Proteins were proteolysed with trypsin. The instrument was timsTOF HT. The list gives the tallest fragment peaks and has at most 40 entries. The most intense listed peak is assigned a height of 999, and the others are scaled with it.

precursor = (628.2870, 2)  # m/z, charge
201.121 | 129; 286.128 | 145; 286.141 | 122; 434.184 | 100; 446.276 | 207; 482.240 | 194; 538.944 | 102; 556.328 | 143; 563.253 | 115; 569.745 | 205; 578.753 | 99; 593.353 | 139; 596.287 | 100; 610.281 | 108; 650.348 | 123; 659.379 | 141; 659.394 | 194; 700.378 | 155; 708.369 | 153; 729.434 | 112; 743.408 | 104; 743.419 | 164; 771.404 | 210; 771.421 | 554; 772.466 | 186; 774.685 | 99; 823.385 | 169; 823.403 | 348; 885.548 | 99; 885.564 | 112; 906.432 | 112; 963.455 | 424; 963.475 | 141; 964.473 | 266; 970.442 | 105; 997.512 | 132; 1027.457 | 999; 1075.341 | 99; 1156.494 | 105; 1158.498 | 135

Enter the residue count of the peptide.
10 residues.

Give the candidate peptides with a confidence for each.
VEGM(ox)DDFWLK (0.99)

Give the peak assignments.
y3 446.276
y4 593.353
y5 708.369
y6 823.403
y7 970.442
y8 1027.457
y9 1156.494
y9 2+ 578.753
b3 286.141
y7-CH4SO 906.432
y8-CH4SO 963.455
y9-H2O 2+ 569.745
a2 201.121
precursor-CH4SO 2+ 596.287

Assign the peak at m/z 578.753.
The ion observed at m/z 578.753 is y9 2+. It represents the last 9 residues (EGMDDFWLK), charge 2+.

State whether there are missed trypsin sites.
Missed sites: 0.

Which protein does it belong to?
SCP2 domain-containing protein (NEF87_003518, A0ABY6HUN1), residues 53 to 62.

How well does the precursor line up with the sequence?
Taking 628.2868 as the calculated m/z, the error equals +0.3 ppm.